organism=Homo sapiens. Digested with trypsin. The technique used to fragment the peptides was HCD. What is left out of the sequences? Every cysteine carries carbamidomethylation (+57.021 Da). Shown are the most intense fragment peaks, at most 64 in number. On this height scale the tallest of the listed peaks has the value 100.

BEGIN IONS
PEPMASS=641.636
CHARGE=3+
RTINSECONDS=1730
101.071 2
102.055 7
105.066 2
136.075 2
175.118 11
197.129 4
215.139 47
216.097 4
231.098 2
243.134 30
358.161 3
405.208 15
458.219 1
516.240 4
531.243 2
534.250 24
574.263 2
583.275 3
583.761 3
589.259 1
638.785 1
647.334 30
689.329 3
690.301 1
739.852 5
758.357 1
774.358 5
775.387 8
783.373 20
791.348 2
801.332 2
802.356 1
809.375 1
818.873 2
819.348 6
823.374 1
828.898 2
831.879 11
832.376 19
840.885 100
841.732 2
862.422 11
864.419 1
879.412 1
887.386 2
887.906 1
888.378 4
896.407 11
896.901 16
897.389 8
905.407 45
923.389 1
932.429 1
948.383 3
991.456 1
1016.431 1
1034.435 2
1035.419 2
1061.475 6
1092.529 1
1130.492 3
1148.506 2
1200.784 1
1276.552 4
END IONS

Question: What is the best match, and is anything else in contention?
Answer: LEDSTRETQ(deam)SQLETER
Certainty: very high

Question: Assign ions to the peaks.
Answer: 840.89 (y14++), 215.14 (a2), 905.41 (y15++), 647.33 (y5), 243.13 (b2), 534.25 (y4), 783.37 (y13++), 832.38 (y14-NH3++), 896.90 (y15-NH3++), 405.21 (y3), 862.42 (y7), 896.41 (y15-H2O++), 175.12 (y1), 831.88 (y14-H2O++), 775.39 (y6), 102.06 (E immonium), 1061.48 (b9), 739.85 (y12++), 774.36 (y13-H2O++), 1276.55 (b11), 216.10 (internal SQ), 516.24 (y4-H2O), 358.16 (b3), 1130.49 (b10-H2O), 689.33 (y11++), 231.10 (internal ET), 1148.51 (b10), 101.07 (Q immonium), 531.24 (b9++), 932.43 (b8), 991.46 (y8), 638.79 (b11++), 758.36 (y6-NH3)

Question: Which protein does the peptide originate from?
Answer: Desmoplakin (DSP, P15924), residues 1917 to 1932.

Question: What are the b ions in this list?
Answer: b2, b3, b8, b9, b10 and b11.

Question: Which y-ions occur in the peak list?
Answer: y1, y3, y4, y5, y6, y7, y8, y11, y12, y13, y14 and y15.